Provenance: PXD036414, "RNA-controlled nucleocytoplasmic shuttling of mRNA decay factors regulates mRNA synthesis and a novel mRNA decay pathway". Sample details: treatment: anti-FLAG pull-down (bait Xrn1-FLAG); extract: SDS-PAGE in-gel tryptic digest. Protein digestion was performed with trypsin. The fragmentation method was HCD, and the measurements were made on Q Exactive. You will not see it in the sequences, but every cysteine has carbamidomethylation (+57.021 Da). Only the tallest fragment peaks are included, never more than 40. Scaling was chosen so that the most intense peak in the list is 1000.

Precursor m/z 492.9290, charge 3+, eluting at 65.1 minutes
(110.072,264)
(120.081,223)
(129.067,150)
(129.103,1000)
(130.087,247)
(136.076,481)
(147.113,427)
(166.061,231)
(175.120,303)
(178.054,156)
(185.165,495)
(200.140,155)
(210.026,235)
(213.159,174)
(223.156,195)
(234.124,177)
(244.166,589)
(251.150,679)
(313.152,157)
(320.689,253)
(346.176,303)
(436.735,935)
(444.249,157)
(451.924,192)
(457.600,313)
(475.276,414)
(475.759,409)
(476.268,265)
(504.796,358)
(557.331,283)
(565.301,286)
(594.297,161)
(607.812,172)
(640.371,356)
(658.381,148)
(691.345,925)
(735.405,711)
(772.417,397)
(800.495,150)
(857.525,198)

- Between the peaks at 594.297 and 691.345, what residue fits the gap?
  Between the peaks lies a gap of 97.048, matching proline (P), for which the residue mass is 97.053.

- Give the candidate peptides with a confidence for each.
  KLDSLTQPSQMTK
Chance of being right: 99%

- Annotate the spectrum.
  129.103 y1-H2O; 130.087 y1-NH3; 147.113 y1; 313.152 int(QPS); 320.689 b6-H2O^2; 346.176 y6^2; 444.249 b4; 557.331 b5; 594.297 y5; 640.371 b6-H2O; 658.381 b6; 691.345 y6

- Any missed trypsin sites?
  1 altogether: after K1.

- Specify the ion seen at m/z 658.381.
  Assignment for m/z 658.381: b6, i.e. the first 6 residues (KLDSLT), charge 1+.

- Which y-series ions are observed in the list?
  y1, y5 and y6.